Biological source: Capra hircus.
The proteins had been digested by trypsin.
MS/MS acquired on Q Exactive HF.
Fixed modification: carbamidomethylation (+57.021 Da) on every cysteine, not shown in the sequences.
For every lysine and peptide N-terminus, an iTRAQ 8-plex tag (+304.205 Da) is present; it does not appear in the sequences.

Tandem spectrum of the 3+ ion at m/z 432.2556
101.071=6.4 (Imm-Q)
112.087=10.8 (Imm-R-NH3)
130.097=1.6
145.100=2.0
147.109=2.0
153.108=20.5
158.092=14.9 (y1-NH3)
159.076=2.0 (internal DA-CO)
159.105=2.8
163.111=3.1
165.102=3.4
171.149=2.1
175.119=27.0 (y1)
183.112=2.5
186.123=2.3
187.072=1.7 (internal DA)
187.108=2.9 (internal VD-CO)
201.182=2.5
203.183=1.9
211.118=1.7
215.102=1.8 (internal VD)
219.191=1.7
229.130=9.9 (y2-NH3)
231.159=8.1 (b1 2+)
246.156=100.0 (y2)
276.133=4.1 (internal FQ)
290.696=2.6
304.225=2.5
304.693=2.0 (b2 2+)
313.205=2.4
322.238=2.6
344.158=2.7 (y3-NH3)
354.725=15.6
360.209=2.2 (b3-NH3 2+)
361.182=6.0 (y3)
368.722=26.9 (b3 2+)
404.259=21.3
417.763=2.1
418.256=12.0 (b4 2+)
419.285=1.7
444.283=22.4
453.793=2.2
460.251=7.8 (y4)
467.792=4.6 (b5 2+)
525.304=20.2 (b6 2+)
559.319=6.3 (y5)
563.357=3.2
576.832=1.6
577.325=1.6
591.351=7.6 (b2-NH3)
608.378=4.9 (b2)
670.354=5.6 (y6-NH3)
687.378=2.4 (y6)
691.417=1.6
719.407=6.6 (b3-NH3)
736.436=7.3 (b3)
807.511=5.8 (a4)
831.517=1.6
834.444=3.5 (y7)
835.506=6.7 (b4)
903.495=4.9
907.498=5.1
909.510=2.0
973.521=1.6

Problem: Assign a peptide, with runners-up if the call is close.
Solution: RFQVVDAR
Posterior probability: 0.99